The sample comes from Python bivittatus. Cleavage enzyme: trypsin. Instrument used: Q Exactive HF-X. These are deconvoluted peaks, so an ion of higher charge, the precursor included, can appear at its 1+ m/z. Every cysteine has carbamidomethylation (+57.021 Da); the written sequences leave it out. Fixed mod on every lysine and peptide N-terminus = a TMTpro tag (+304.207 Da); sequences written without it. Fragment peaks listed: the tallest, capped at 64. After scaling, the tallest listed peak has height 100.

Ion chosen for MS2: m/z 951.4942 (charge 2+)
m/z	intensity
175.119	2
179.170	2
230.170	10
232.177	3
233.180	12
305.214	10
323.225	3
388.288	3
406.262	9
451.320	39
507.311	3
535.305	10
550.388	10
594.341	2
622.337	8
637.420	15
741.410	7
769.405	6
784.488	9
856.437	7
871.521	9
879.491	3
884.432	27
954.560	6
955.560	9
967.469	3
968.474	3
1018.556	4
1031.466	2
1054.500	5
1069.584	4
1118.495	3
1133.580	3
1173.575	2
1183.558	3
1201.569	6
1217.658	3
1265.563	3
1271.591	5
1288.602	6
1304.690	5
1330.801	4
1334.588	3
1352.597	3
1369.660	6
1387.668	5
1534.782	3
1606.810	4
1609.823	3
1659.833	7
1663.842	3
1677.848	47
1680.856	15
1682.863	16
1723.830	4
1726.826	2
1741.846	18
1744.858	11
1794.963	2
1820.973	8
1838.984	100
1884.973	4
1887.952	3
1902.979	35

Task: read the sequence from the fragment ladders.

The neutral mass of the precursor (m/z 951.4942, 2+) is 1900.974 Da.

Reading the y ions from the C-terminus, with water plus a proton (19.018) as the start:
y1 451.320: +432.302 = K(+304.21)
y2 550.388: +99.068 = V
y3 637.420: +87.032 = S
y4 784.488: +147.068 = F
y5 871.521: +87.033 = S
y6 1018.556: +147.035 = M(+15.99)
y7 1133.580: +115.024 = D
Difference between MH+ and the last y ion: 768.40 = an unresolved gap

b ions read from the N-terminal end; the starting point is a proton (1.007):
b1 406.262: +405.255 = T with the terminal +304.21
b2 535.305: +129.043 = E
b3 622.337: +87.032 = S
b4 769.405: +147.068 = F
b5 884.432: +115.027 = D
b6 1031.466: +147.034 = M(+15.99)
b7 1118.495: +87.029 = S
b8 1265.563: +147.068 = F
b9 1352.597: +87.034 = S
From the final b ion to the whole peptide (MH+ minus water): 531.37 = a gap (could be K(+304.21) + V, in either order)

The spectrum is assigned to TESFDM(+15.99)SFSVK, calculated mass 1900.974 Da.

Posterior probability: 99%
Ions assigned: 305.214 (cleaved tag), 406.262 (b1), 451.320 (y1), 507.311 (a2), 535.305 (b2), 550.388 (y2), 594.341 (a3), 622.337 (b3), 637.420 (y3), 741.410 (a4), 769.405 (b4), 784.488 (y4), 856.437 (a5), 871.521 (y5), 884.432 (b5), 954.560 (y6-CH4SO), 967.469 (b6-CH4SO), 968.474 (b6-CH4SO iso1), 1018.556 (y6), 1031.466 (b6), 1054.500 (b7-CH4SO), 1069.584 (y7-CH4SO), 1118.495 (b7), 1133.580 (y7), 1201.569 (b8-CH4SO), 1265.563 (b8), 1288.602 (b9-CH4SO), 1334.588 (b9-H2O), 1352.597 (b9), 1387.668 (b10-CH4SO)